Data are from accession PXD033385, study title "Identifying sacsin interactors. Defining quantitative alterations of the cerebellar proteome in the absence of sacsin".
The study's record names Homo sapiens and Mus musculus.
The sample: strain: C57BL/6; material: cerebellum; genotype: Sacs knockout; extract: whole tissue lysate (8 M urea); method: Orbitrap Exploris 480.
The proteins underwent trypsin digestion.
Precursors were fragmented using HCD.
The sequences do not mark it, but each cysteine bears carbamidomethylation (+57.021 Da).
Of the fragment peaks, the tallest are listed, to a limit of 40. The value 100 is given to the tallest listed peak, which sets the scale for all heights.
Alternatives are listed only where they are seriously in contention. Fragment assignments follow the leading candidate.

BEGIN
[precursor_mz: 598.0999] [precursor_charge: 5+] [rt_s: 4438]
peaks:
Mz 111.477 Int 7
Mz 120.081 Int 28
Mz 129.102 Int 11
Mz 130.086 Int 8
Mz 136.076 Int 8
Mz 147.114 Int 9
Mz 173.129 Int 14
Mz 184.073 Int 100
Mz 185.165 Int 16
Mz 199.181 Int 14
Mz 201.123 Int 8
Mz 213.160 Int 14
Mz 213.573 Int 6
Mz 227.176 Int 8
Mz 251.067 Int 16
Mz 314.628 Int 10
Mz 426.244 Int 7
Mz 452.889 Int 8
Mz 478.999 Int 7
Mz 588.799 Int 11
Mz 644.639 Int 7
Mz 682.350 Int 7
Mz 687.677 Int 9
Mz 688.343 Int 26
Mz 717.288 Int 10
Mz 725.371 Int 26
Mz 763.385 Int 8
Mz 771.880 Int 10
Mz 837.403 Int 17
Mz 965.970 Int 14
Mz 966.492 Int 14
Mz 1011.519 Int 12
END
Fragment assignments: 147.11 = y1 +K, 426.24 = y4 +HAA, 688.34 = y6 +FD, 771.88 = y13^2+, 837.40 = y14^2+ +M, 965.97 = y17^2+ +SAV, 717.29 = b7, 129.10 = y1-18, 130.09 = y1-17, 201.12 = y2-17, 763.39 = y13-17^2+, 120.08 = Imm-F
Assignment: DM[Oxidation]ANPTALLLSAVMMLRHM[Oxidation]GLFDHAAK (50%); DM[Oxidation]ANPTALLLSAVMM[Oxidation]LRHMGLFDHAAK (35%); DM[Oxidation]ANPTALLLSAVM[Oxidation]MLRHMGLFDHAAK (5%)
Positional isomers that this scan does not fully resolve.
Protein's organism: Mus musculus